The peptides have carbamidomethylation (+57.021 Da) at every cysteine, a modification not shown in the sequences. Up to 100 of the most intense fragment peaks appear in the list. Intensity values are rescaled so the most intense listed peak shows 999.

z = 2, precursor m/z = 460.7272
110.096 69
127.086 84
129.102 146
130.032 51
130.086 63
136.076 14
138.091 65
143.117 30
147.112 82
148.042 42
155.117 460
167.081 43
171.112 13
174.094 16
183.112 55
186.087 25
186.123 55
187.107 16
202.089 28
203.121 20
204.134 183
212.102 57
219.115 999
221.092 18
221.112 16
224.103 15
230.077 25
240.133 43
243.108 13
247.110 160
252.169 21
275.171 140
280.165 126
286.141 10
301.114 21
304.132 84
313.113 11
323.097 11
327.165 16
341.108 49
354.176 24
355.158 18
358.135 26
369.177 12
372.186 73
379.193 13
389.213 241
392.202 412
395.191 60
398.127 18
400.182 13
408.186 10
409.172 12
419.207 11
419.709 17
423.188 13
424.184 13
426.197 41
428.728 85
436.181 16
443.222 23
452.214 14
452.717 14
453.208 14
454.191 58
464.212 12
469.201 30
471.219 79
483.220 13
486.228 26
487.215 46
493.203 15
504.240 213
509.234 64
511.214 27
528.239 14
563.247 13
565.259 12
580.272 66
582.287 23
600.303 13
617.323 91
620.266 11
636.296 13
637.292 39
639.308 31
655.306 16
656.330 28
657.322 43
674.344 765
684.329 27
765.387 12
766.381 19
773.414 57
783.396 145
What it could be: {"M[Oxidation]VGLDNAGK": "99%"}
Mods: oxidation on M1; Formula: C37H65N11O14S; Precursor mass error: -3.8 ppm; Intensity explained: 60%; Organism: Homo sapiens; Neutral mass: 919.440 Da
Annotation: 129.102 [y1-H2O], 130.086 [y1-NH3], 143.117 [int(GL-CO)], 147.112 [y1], 171.112 [int(GL)], 183.112 [b2-CH4SO], 186.087 [int(NA)], 186.123 [y2-H2O], 187.107 [y2-NH3], 204.134 [y2], 219.115 [a2], 230.077 [int(DN)], 240.133 [b3-CH4SO], 243.108 [int(NAG)], 247.110 [b2], 275.171 [y3], 286.141 [int(GLD)], 301.114 [int(DNA)], 304.132 [b3], 358.135 [int(DNAG)], 372.186 [y4-NH3], 389.213 [y4], 400.182 [int(GLDN)], 428.728 [prec-CH4SO(2+)], 452.214 [prec-NH3(2+)], 452.717 [prec-NH3(2+) M+1], 486.228 [y5-H2O], 487.215 [y5-NH3], 504.240 [y5], 582.287 [b6-CH4SO], 600.303 [y6-NH3], 617.323 [y6], 656.330 [y7-H2O], 657.322 [y7-NH3], 674.344 [y7], 773.414 [y8]

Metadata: Organism of origin: Homo sapiens. Method used for fragmentation: HCD.